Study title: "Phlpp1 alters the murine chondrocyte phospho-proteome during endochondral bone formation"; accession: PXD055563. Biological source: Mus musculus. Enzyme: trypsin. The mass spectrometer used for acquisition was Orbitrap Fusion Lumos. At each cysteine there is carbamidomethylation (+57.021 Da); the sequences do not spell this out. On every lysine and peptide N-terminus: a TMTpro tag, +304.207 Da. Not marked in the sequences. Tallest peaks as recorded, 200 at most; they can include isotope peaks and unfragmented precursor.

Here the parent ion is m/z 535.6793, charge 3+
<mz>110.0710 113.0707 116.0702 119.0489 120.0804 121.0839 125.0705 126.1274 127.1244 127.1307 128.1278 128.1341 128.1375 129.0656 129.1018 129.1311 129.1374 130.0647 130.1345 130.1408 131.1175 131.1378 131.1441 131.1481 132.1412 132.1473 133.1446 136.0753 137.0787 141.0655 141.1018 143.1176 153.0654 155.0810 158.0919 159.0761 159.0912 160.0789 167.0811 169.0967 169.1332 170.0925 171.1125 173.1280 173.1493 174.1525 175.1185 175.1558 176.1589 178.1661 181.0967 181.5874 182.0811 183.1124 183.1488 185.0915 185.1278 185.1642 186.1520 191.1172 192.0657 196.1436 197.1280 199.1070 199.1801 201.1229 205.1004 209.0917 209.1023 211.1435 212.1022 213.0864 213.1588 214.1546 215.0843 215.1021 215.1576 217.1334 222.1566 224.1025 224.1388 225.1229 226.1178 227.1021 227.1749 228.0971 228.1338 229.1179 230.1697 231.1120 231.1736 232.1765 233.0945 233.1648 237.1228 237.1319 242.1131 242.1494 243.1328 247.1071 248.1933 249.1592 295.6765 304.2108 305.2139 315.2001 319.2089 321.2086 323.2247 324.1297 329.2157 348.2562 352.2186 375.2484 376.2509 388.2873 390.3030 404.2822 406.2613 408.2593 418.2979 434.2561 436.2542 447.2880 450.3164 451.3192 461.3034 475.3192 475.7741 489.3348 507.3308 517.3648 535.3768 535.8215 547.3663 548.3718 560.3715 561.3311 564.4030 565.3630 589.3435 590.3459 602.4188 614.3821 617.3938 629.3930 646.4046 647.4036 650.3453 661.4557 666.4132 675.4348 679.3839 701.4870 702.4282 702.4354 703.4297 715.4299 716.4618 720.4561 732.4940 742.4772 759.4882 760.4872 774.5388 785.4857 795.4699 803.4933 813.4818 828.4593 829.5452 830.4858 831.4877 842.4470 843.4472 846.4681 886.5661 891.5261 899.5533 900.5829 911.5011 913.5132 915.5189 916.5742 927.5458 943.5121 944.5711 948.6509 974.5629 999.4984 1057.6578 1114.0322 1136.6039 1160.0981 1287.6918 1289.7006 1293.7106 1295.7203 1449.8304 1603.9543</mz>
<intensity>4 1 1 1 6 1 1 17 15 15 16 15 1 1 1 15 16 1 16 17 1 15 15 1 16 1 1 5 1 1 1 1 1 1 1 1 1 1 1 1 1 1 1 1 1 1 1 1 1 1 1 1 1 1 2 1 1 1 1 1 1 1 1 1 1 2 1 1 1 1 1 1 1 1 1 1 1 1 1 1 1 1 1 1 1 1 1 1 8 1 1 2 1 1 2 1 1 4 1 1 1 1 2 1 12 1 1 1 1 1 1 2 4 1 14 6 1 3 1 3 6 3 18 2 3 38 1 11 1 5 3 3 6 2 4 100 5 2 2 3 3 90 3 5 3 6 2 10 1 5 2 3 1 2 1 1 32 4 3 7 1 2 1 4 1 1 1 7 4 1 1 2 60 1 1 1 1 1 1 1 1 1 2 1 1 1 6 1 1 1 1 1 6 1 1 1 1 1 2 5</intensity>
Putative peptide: AVDLQILPK
Reliability: 99%
Not ruled out: -
Modified residues: only the fixed ones | Calculated monoisotopic mass: 1604.0158 Da | Cleavages seen: 8 of 8 | Protein: Large ribosomal subunit protein eL6 (Rpl6, P47911) | Taxon: Mus musculus
Annotated peaks:
| m/z | ion |
|---|---|
| 126.1274 | reporter ion |
| 127.1244 | reporter ion |
| 127.1307 | reporter ion |
| 128.1278 | reporter ion |
| 128.1341 | reporter ion |
| 128.1375 | reporter ion |
| 129.1311 | reporter ion |
| 129.1374 | reporter ion |
| 130.1345 | reporter ion |
| 130.1408 | reporter ion |
| 131.1378 | reporter ion |
| 131.1441 | reporter ion |
| 131.1481 | reporter ion |
| 132.1412 | reporter ion |
| 132.1473 | reporter ion |
| 133.1446 | reporter ion |
| 183.1488 | internal LP-CO |
| 199.1801 | internal IL-CO |
| 201.1229 | internal DL-CO |
| 211.1435 | internal LP |
| 214.1546 | internal LQ-CO |
| 215.1021 | internal VD |
| 215.1576 | internal LQ-CO M+1 |
| 227.1749 | internal IL |
| 229.1179 | internal DL |
| 242.1494 | internal LQ |
| 305.2139 | intact tag |
| 348.2562 | a1 |
| 376.2509 | b1 |
| 451.3192 | y1 |
| 475.3192 | b2 |
| 548.3718 | y2 |
| 590.3459 | b3 |
| 661.4557 | y3 |
| 675.4348 | a4 |
| 703.4297 | b4 |
| 774.5388 | y4 |
| 803.4933 | a5 |
| 813.4818 | b5-H2O |
| 831.4877 | b5 |
| 916.5742 | a6 |
| 927.5458 | b6-NH3 |
| 944.5711 | b6 |
| 1057.6578 | b7 |